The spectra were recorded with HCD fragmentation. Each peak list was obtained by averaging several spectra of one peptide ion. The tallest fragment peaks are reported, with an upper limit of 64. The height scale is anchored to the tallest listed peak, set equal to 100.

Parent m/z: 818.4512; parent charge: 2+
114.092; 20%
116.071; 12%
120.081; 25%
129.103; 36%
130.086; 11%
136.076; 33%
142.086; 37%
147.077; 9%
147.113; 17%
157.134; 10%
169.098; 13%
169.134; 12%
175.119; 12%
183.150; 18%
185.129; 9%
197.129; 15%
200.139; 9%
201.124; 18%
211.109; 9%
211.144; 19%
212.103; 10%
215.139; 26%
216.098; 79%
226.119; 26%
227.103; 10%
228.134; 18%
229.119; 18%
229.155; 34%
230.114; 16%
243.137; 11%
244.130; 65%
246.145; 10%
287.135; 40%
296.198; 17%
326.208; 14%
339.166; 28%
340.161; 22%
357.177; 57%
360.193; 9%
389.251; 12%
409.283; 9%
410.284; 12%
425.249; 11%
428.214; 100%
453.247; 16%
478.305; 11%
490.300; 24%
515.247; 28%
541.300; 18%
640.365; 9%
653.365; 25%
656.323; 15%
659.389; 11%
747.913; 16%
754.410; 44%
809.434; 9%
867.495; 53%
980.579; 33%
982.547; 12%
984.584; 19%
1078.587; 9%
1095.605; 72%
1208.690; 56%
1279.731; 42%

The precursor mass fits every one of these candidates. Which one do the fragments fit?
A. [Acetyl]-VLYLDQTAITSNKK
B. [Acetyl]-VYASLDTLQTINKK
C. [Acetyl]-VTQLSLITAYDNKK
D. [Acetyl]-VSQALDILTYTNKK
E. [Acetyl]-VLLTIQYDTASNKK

Selected: D, [Acetyl]-VSQALDILTYTNKK. b and y ions that find a matching peak: 4 for A, 4 for B, 5 for C, 18 for D and 4 for E.

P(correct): 99%
Ion assignments:
y_1: 147.113
y_3: 389.251
y_4: 490.300
y_5: 653.365
y_6: 754.410
y_7: 867.495
y_8: 980.579
y_9: 1095.605
y_10: 1208.690
y_11: 1279.731
y_11²⁺: 640.365
y_13²⁺: 747.913
b_1: 142.086
b_2: 229.119
b_3: 357.177
b_4: 428.214
b_5: 541.300
b_6: 656.323
y_1-H2O: 129.103
y_1-NH3: 130.086
y_7-H2O²⁺: 425.249
y_9-NH3: 1078.587
b_2-H2O: 211.109
b_3-H2O: 339.166
a_1: 114.092
a_2: 201.124
int(AL-CO): 157.134
int(AL): 185.129
int(LT-H2O): 197.129
int(LT): 215.139
int(SQ): 216.098
int(SQA): 287.135
imm. Y: 136.076